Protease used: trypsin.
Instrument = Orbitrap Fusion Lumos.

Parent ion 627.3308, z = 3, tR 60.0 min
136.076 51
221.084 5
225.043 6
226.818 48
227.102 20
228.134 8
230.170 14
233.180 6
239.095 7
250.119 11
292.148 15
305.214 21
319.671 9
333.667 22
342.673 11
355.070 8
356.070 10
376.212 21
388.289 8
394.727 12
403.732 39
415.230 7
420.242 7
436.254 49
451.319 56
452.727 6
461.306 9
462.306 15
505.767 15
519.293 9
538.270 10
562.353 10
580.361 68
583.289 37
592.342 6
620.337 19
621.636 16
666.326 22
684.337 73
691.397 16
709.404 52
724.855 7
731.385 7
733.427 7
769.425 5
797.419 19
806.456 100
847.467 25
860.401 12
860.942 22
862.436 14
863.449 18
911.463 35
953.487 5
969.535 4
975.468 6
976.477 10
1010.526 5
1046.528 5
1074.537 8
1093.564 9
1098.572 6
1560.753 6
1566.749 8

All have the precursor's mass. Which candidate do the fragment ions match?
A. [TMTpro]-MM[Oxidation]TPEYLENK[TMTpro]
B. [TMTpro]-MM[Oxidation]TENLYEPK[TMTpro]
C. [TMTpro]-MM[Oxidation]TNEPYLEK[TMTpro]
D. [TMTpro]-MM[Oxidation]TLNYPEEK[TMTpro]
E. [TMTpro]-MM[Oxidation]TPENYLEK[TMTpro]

Option: D; peptide: [TMTpro]-MM[Oxidation]TLNYPEEK[TMTpro]. b and y ions that find a matching peak: 4 for A, 4 for B, 5 for C, 10 for D and 5 for E.

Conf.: confident
Assigned peaks: [(451.319, "y1"), (580.361, "y2"), (709.404, "y3"), (806.456, "y4"), (403.732, "y4 2+"), (436.254, "b1"), (583.289, "b2"), (684.337, "b3"), (797.419, "b4"), (911.463, "b5"), (562.353, "y2-H2O"), (691.397, "y3-H2O"), (394.727, "y4-H2O 2+"), (519.293, "b2-CH4SO"), (620.337, "b3-CH4SO"), (666.326, "b3-H2O"), (733.427, "b4-CH4SO"), (847.467, "b5-CH4SO"), (1010.526, "b6-CH4SO"), (769.425, "a4"), (227.102, "internal-PE"), (228.134, "internal-LN"), (136.076, "imm(Y)"), (305.214, "intact tag")]